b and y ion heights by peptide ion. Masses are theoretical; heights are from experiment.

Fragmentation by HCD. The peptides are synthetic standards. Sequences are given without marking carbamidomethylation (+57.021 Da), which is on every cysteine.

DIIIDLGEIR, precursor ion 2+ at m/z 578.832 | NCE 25
175.119;0.030 y1+
229.118;0.690 b2+
288.203;0.060 y2+
342.202;0.610 b3+
408.235;0.020 y7++
417.246;0.040 y3+
455.286;0.090 b4+
464.777;0.200 y8++
474.267;0.270 y4+
570.313;0.090 b5+
587.351;0.220 y5+
683.397;0.030 b6+
702.378;0.870 y6+
815.462;1.000 y7+
928.546;0.580 y8+

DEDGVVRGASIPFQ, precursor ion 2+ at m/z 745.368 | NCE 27
147.076;0.090 y1+
245.077;0.020 b2+
294.145;0.050 y2+
360.104;0.010 b3+
391.198;0.710 y3+
417.125;0.020 b4+
504.282;0.020 y4+
516.194;0.020 b5+
550.273;0.010 b11++
598.799;0.050 b12++
771.363;0.020 b7+
875.473;0.020 y8+
899.422;0.040 b9+
974.542;0.030 y9+
986.454;0.080 b10+
1099.538;1.000 b11+
1343.659;0.070 b13+

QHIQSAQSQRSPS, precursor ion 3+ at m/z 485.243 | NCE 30
203.103;0.250 y2+
254.137;0.030 b4++
266.125;0.090 b2+
290.135;0.030 y3+
297.653;0.090 b5++
331.167;0.060 y6++
333.172;0.040 b6++
379.209;0.150 b3+
395.196;0.030 y7++
446.236;0.190 y4+
507.267;0.130 b4+
574.294;0.370 y5+
594.299;0.240 b5+
626.313;0.060 b11++
661.326;1.000 y6+
663.331;0.030 y12++
665.337;0.170 b6+
789.385;0.440 y7+
793.395;0.030 b7+
860.422;0.030 y8+

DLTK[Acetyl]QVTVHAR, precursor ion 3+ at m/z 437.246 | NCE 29
175.119;0.170 y1+
192.111;0.180 y3++
229.118;0.350 b2+
241.645;0.060 y4++
246.156;0.260 y2+
292.169;0.120 y5++
330.166;0.040 b3+
341.703;0.090 y6++
383.215;0.710 y3+
405.733;0.120 y7++
464.261;0.040 b8++
482.283;0.490 y4+
490.785;0.480 y8++
541.309;0.520 y9++
583.331;1.000 y5+
628.330;0.010 b5+
682.399;0.820 y6+
810.458;1.000 y7+
980.564;0.030 y8+

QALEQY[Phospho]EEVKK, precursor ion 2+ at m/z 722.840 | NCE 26
147.113;0.510 y1+
200.103;0.490 b2+
275.208;0.490 y2+
313.187;0.570 b3+
374.276;0.130 y3+
442.230;0.070 b4+
502.228;0.120 y7++
503.319;0.100 y4+
566.750;0.350 y8++
623.292;1.000 y9++
632.361;0.260 y5+
658.810;0.130 y10++
813.318;0.080 b6+
875.391;0.600 y6+
1003.450;0.690 y7+
1132.492;0.570 y8+
1170.471;0.080 b9+
1245.576;0.590 y9+

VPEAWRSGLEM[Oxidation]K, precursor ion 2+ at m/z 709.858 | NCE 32
147.113;0.160 y1+
197.128;0.130 b2+
294.148;0.200 y2+
326.171;0.100 b3+
397.208;0.050 b4+
423.191;0.040 y3+
547.277;0.080 y9++
563.288;0.050 b10++
583.287;0.020 b5+
593.296;0.020 y5+
611.798;0.060 y10++
660.324;1.000 y11++
680.328;0.040 y6+
739.389;0.050 b6+
836.429;0.050 y7+
883.442;0.030 b8+
996.526;0.050 b9+
1022.509;0.080 y8+
1093.546;0.110 y9+
1125.569;0.210 b10+
1222.589;0.120 y10+
1319.641;0.050 y11+

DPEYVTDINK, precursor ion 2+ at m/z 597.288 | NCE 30
147.113;0.090 y1+
213.087;0.510 b2+
261.156;0.330 y2+
342.130;1.000 b3+
374.240;0.250 y3+
489.267;0.160 y4+
505.193;0.290 b4+
539.774;0.390 y9++
590.314;0.760 y5+
604.261;0.140 b5+
689.383;0.780 y6+
705.309;0.050 b6+
820.336;0.040 b7+
852.446;0.780 y7+
981.489;0.380 y8+

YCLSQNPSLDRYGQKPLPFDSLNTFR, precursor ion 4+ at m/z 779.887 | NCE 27
175.119;0.058 y1+
324.101;0.957 b2+
437.185;0.145 b3+
524.217;0.058 b4+
537.278;0.058 y4+
548.775;0.275 y9++
647.011;0.029 y16+++
652.276;0.029 b5+
653.843;0.043 y11++
685.353;0.058 y17+++
717.891;0.043 y12++
737.394;0.159 y6+
752.059;0.029 y19+++
766.319;0.043 b6+
784.410;0.449 y20+++
822.424;0.246 y21+++
852.421;0.087 y7+
865.110;0.159 y22+++
891.962;0.029 y15++
894.121;0.855 y23+++
931.815;1.000 y24+++
954.457;0.029 b16++
970.013;0.087 y16++
985.159;0.159 y25+++
999.489;0.072 y8+
1010.999;0.029 b17++
1027.526;0.087 y17++
1084.068;0.029 y18++
1096.542;0.478 y9+
1127.584;0.029 y19++
1176.111;0.290 y20++
1209.626;0.029 y10+
1233.132;0.087 y21++
1297.161;0.014 y22++
1306.679;0.188 y11+